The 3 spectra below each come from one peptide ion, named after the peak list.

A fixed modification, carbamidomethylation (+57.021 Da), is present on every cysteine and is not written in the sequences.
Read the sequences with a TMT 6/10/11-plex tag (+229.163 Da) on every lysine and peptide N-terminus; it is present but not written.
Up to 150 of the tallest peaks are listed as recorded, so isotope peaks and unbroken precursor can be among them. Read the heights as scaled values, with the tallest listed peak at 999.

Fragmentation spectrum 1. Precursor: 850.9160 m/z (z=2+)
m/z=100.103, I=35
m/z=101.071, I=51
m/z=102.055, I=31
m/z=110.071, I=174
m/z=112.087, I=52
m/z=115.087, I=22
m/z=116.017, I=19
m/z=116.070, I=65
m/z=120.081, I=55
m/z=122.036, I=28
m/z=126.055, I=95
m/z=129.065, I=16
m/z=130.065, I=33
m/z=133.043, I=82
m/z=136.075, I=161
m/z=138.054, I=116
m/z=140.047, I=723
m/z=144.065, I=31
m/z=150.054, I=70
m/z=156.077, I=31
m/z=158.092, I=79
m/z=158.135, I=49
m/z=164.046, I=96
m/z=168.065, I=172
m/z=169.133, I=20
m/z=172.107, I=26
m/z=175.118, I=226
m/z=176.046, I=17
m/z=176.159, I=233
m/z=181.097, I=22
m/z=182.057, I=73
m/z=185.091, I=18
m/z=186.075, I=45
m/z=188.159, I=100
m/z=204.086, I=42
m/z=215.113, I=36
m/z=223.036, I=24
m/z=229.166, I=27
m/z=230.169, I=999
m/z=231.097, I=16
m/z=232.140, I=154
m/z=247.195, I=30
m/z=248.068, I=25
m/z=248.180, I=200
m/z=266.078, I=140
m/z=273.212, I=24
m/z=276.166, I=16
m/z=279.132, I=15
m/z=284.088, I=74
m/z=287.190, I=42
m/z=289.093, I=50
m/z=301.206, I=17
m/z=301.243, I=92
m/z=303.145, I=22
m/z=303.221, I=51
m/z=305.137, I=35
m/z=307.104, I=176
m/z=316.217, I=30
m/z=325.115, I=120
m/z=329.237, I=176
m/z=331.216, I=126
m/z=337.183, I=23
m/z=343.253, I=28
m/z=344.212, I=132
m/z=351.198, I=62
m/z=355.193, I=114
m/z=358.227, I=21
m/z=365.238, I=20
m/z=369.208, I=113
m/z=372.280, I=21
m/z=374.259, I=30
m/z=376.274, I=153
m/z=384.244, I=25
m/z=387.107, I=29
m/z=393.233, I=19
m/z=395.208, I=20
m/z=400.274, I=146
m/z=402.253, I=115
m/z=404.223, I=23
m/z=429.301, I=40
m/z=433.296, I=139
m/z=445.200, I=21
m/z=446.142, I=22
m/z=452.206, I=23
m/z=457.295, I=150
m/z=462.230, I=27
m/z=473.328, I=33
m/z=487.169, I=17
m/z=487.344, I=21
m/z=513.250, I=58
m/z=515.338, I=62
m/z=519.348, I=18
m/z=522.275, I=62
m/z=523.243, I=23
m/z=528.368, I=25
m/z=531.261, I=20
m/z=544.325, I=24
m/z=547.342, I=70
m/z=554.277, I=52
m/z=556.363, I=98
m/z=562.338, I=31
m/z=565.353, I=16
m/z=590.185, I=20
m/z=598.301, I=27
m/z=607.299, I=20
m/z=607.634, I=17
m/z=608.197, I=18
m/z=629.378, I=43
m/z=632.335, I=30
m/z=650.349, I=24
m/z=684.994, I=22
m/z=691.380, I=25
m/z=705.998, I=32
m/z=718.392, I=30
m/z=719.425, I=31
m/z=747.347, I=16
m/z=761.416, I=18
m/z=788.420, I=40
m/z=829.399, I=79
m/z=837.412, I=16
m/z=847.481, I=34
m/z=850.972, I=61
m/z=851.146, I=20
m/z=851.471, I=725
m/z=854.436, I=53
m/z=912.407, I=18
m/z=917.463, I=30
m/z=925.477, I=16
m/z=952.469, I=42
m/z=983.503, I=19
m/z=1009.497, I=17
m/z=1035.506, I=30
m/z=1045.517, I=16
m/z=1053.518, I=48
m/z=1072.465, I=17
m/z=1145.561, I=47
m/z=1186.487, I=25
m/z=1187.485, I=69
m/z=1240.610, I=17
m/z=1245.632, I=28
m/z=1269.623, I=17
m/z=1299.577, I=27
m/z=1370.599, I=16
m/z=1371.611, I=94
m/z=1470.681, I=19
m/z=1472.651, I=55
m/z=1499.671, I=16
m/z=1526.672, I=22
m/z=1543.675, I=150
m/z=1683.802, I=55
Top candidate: TALNCYTWTEGR
Confidence in the match: 0.99
Peak identities: 102.055 = immonium E, 112.087 = immonium R-NH3, 133.043 = immonium C(cam), 136.075 = immonium Y, 158.092 = y1-NH3, 175.118 = y1, 215.113 = y2-NH3, 230.169 = intact tag, 232.140 = y2, 303.221 = a1, 331.216 = b1, 374.259 = a2, 384.244 = b2-H2O, 402.253 = b2, 445.200 = y4-NH3, 462.230 = y4, 487.344 = a3, 515.338 = b3, 629.378 = b4, 952.469 = b6, 1035.506 = b7-H2O, 1053.518 = b7, 1186.487 = y9, 1299.577 = y10, 1370.599 = y11

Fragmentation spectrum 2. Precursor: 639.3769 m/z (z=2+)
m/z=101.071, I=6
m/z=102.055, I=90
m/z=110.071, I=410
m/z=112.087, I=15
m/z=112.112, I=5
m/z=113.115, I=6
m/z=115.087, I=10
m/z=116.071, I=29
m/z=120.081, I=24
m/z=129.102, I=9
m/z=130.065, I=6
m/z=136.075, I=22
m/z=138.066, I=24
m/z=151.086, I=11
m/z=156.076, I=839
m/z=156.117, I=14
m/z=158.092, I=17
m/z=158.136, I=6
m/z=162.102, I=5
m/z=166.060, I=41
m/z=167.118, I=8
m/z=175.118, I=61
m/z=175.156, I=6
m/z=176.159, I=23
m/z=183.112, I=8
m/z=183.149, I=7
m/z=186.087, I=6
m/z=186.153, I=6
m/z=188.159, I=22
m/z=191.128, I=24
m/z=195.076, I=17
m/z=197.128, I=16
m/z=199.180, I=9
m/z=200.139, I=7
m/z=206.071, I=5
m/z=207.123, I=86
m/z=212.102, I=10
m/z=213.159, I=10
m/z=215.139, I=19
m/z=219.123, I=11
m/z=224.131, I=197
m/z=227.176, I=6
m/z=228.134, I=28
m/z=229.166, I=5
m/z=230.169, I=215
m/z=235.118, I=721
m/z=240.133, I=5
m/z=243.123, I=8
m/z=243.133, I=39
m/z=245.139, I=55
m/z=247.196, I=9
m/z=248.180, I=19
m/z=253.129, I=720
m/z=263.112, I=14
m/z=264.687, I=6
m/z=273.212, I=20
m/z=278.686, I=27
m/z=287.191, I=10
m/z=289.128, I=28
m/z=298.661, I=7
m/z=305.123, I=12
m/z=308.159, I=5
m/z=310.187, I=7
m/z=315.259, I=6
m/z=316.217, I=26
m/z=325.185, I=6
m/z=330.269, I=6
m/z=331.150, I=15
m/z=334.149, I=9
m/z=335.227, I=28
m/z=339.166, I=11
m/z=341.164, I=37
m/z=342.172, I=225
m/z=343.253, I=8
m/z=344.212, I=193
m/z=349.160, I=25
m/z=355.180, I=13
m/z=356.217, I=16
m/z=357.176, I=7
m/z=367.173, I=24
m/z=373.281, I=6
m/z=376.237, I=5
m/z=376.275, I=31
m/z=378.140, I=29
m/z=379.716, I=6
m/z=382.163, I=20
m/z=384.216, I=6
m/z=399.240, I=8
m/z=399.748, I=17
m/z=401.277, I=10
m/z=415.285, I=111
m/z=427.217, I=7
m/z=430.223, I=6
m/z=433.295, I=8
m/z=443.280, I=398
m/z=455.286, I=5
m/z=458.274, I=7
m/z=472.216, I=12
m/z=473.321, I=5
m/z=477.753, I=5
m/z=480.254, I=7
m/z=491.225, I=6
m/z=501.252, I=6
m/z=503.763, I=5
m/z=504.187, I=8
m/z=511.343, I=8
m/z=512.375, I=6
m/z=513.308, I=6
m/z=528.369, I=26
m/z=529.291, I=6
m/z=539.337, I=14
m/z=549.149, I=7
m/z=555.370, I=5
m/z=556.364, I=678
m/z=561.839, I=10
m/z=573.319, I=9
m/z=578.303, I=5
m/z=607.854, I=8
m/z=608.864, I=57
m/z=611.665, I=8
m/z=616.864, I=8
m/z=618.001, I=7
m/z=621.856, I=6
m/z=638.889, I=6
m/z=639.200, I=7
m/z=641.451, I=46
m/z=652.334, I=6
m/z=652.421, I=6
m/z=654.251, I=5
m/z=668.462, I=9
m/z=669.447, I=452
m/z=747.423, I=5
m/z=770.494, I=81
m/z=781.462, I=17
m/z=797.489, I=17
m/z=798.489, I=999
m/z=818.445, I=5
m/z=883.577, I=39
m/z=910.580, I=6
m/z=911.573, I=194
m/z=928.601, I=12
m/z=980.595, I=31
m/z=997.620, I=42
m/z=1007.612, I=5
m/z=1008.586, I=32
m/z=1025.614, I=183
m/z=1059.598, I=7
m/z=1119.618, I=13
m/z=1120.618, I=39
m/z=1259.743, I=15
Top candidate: NVLIEINPH
Confidence in the match: 0.99
Peak identities: 102.055 = immonium E, 110.071 = immonium H, 138.066 = y1-H2O, 156.076 = y1, 199.180 = int(LI-CO), 200.139 = int(IN-CO), 212.102 = int(NP), 213.159 = int(VL), 215.139 = int(IE-CO), 227.176 = int(LI), 228.134 = int(IN), 230.169 = intact tag, 235.118 = y2-H2O, 243.133 = int(IE), 253.129 = y2, 316.217 = a1, 325.185 = int(INP), 339.166 = int(EIN-H2O), 344.212 = b1, 349.160 = y3-H2O, 356.217 = int(LIE), 357.176 = int(EIN), 367.173 = y3, 415.285 = a2, 443.280 = b2, 455.286 = int(VLIE), 480.254 = y4, 528.369 = a3, 539.337 = b3-NH3, 556.364 = b3, 641.451 = a4, 652.421 = b4-NH3, 669.447 = b4, 770.494 = a5, 781.462 = b5-NH3, 798.489 = b5, 818.445 = y7-NH3, 883.577 = a6, 911.573 = b6, 997.620 = a7, 1007.612 = b7-H2O, 1008.586 = b7-NH3, 1025.614 = b7

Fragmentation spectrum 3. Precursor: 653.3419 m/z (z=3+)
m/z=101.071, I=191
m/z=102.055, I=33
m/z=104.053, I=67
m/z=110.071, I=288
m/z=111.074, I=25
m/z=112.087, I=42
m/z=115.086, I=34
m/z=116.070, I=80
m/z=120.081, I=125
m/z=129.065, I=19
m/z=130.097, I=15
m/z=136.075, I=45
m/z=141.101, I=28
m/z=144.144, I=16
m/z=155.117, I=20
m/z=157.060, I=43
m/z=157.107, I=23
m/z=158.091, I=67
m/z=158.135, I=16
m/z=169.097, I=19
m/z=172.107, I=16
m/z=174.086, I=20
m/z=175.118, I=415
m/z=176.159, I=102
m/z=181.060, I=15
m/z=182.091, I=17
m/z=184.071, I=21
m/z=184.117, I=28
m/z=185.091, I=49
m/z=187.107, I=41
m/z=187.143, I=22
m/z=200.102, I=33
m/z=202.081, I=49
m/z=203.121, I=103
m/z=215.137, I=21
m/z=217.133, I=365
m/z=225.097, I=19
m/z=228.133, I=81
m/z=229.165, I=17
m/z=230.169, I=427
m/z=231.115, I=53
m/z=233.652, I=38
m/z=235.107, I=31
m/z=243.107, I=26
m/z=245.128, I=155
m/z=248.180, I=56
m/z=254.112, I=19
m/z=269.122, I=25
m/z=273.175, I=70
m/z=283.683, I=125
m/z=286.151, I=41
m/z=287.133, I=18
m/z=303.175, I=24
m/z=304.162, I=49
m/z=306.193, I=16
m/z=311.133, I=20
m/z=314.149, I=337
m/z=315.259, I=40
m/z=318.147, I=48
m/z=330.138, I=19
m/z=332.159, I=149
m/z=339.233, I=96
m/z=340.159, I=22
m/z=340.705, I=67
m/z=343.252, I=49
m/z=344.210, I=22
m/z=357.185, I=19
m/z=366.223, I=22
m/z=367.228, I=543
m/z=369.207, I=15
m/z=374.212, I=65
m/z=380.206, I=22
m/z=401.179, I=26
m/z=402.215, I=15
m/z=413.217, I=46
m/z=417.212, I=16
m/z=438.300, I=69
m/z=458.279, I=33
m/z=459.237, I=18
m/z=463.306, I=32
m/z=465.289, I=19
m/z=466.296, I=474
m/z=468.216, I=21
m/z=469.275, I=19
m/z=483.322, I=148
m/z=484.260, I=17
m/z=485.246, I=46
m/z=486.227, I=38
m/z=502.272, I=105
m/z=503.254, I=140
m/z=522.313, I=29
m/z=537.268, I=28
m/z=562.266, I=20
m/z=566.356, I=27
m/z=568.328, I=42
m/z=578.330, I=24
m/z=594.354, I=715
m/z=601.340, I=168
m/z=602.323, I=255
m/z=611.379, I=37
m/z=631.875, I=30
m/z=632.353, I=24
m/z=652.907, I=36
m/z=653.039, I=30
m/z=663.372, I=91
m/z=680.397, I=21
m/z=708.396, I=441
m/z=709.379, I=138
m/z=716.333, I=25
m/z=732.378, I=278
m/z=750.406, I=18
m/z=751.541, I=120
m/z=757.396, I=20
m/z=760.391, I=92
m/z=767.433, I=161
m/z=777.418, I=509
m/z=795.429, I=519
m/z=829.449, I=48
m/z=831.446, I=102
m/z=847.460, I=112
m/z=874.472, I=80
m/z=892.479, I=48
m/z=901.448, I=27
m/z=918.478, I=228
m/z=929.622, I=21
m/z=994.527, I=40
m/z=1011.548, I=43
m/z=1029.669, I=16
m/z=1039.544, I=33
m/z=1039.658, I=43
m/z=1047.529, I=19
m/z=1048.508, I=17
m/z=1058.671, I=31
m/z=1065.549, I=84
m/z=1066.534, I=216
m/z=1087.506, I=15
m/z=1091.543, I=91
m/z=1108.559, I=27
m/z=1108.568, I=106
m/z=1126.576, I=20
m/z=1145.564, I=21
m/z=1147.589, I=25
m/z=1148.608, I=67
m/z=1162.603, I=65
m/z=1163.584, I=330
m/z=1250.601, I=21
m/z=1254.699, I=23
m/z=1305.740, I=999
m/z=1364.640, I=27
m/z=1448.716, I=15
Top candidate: HVQNSPFSVMVQAQR isolated at M+1
Confidence in the match: 0.85
Peak identities: 101.071 = immonium Q, 104.053 = immonium M, 110.071 = immonium H, 111.074 = immonium H isotope, 112.087 = immonium R-NH3, 120.081 = immonium F, 157.107 = y1-H2O, 158.091 = y1-NH3, 169.097 = int(SV-H2O), 172.107 = int(QA-CO), 174.086 = int(NS-CO), 175.118 = y1, 184.071 = int(NS-H2O), 184.117 = b1++, 185.091 = int(SP), 187.107 = int(SV), 200.102 = int(QA), 202.081 = int(NS), 203.121 = int(VM-CO), 217.133 = int(PF-CO), 228.133 = int(VQ), 230.169 = intact tag, 231.115 = int(VM), 233.652 = b2++, 235.107 = int(FS), 243.107 = int(QN), 245.128 = int(PF), 286.151 = y2-NH3, 303.175 = y2, 314.149 = int(SPF-H2O), 318.147 = int(SVM), 330.138 = int(QNS), 332.159 = int(SPF), 339.233 = a1, 357.185 = y3-NH3, 367.228 = b1, 374.212 = y3, 417.212 = int(SVMV), 438.300 = a2, 466.296 = b2, 484.260 = y4-H2O, 485.246 = y4-NH3, 502.272 = y4, 562.266 = int(PFSVM), 566.356 = a3, 594.354 = b3, 601.340 = y5, 680.397 = a4, 708.396 = b4, 732.378 = y6, 767.433 = a5, 777.418 = b5-H2O, 795.429 = b5, 831.446 = y7, 874.472 = b6-H2O, 892.479 = b6, 901.448 = y8-NH3, 918.478 = y8, 1011.548 = a7, 1039.544 = b7, 1047.529 = y9-H2O, 1065.549 = y9, 1108.568 = b8-H2O, 1126.576 = b8, 1145.564 = y10-NH3, 1162.603 = y10

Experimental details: The sample comes from Nematostella vectensis. Cleavage enzyme: trypsin. Data acquired on Q Exactive.